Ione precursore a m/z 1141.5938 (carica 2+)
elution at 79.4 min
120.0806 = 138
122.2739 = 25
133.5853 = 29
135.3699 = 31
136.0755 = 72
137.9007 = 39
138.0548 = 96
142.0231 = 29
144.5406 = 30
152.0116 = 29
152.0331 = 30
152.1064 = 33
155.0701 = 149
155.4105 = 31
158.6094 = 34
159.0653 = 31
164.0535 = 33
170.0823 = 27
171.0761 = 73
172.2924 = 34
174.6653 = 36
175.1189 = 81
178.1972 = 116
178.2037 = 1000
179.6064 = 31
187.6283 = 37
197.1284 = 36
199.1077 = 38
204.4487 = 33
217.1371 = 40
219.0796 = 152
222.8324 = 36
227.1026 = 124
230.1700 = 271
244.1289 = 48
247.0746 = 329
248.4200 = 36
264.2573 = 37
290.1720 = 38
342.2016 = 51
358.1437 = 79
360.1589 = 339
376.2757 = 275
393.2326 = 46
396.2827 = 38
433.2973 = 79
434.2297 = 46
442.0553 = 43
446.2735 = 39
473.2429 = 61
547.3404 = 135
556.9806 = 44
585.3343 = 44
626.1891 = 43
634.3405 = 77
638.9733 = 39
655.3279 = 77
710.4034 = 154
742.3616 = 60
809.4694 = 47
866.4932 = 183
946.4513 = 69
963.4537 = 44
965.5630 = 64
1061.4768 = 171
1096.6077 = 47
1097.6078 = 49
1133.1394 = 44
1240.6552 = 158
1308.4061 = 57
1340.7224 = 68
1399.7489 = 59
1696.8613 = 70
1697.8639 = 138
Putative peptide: DMIILPEMVGSMVGVYNGK[+229.1629] [99%]
Calculated monoisotopic mass: 2281.1723 Da | Matched intensity: 42% | Bonds covered: 13 of 18 | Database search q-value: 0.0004
Peak identities:
* 376.2757 = y1
* 433.2973 = y2
* 547.3404 = y3
* 710.4034 = y4
* 809.4694 = y5
* 866.4932 = y6
* 965.5630 = y7
* 1096.6077 = y8
* 1240.6552 = y10
* 1696.8613 = y14
* 247.0746 = b2
* 360.1589 = b3
* 473.2429 = b4
* 219.0796 = a2
* 244.1289 = int. VGS
* 358.1437 = int. PEM
* 136.0755 = Imm-Y
* 230.1700 = whole tag
* 1097.6078 = y8 13C
* 1697.8639 = y14 13C

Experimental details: Sample: Mus musculus. Experimental condition: run type: fraction series; material: liver; genotype: Hlcs floxed; time: 24 h fasted; tmt mix: eGFP-injected control and iCre-injected Hlcs liver knockout; fraction: 8. Proteolytic enzyme: trypsin. Instrument used: Orbitrap Fusion Lumos. Fragmentation used: HCD.